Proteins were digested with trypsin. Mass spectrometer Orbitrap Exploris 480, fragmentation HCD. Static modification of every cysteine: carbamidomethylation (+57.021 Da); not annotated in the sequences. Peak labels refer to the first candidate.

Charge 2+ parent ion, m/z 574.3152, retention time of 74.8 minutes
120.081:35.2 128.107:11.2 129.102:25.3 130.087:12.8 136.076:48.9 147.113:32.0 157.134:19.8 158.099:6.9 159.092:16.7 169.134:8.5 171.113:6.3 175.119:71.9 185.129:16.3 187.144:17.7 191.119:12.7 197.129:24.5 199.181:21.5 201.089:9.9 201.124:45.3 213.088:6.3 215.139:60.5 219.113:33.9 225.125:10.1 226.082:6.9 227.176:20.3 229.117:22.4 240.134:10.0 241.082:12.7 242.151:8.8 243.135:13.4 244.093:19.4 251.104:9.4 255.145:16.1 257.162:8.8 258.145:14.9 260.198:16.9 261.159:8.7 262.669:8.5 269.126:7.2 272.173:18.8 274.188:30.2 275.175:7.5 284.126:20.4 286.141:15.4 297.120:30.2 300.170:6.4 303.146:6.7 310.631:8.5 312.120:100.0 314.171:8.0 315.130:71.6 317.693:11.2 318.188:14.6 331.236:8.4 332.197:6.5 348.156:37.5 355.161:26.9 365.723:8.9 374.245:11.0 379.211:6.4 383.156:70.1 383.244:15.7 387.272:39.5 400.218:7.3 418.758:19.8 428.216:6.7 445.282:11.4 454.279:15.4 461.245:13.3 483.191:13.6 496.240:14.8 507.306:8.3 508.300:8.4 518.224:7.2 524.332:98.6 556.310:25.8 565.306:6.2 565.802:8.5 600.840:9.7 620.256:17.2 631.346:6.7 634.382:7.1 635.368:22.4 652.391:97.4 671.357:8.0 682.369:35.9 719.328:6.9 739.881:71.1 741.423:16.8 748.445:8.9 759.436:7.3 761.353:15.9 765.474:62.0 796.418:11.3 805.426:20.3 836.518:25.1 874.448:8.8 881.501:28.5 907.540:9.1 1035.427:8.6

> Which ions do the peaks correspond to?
{"175.119": "y(1)+ +R", "274.188": "y(2)+ +V", "387.272": "y(3)+ +L", "524.332": "y(4)+ +H", "652.391": "y(5)+ +Q", "765.474": "y(6)+ +L", "383.244": "y(6)++", "836.518": "y(7)+ +A", "418.758": "y(7)++", "454.279": "y(8)++ +A", "241.082": "b(2)+ +[Gln->pyro-Glu]-QE", "312.120": "b(3)+ +A", "383.156": "b(4)+ +A", "496.240": "b(5)+ +L", "761.353": "b(7)+ +QH", "874.448": "b(8)+ +L", "257.162": "y(2)-NH3+", "507.306": "y(4)-NH3+", "635.368": "y(5)-NH3+", "318.188": "y(5)-NH3++", "748.445": "y(6)-NH3+", "213.088": "a(2)+", "284.126": "a(3)+", "355.161": "a(4)+", "565.306": "precursor-H2O++", "565.802": "precursor-NH3++", "379.211": "int LQH"}

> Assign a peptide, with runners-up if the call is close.
* [Gln->pyro-Glu]-QEAALQHLVR, probability 99%

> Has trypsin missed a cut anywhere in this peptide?
No site was missed.

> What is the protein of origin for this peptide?
Nesprin-1 (A0A8R2LZE5), residues 1041 to 1050; number of other genes with the same peptide: 8.

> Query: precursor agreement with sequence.
Calculation gives m/z 574.3146, hence an error of +1.1 ppm.